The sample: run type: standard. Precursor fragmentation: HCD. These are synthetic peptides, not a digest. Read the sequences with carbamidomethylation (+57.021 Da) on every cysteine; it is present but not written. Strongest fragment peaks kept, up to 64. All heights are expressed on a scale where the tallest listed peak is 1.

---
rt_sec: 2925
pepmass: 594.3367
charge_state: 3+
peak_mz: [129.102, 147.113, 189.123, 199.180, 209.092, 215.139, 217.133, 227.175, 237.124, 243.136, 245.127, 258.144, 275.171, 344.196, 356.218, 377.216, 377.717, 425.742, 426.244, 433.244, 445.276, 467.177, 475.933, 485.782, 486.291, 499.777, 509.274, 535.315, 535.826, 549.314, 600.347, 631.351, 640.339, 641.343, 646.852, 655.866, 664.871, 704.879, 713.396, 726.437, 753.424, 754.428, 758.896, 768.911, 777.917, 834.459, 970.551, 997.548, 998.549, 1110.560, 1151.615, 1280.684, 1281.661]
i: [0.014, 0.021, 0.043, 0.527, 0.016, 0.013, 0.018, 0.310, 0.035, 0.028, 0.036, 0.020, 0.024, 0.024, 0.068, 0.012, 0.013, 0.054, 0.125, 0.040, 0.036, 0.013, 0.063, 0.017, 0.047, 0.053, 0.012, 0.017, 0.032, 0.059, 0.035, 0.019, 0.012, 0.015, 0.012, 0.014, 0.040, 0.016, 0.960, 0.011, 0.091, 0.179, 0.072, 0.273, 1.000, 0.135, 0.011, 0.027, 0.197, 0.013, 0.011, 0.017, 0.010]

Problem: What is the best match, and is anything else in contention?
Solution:
#1 LIEPEEVARLWGIQK	99%

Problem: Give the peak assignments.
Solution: 129.102: y1-H2O | 147.113: y1 | 199.180: a2 | 215.139: int. IE-CO | 227.175: b2 | 243.136: int. IE | 258.144: y2-NH3 | 275.171: y2 | 356.218: b3 | 445.276: y4 | 475.933: y12+++ | 486.291: y8++ | 535.826: y9++ | 600.347: y10++ | 631.351: y5 | 655.866: y11-H2O++ | 664.871: y11++ | 704.879: y12-NH3++ | 713.396: y12++ | 768.911: y13-H2O++ | 777.917: y13++ | 834.459: y14++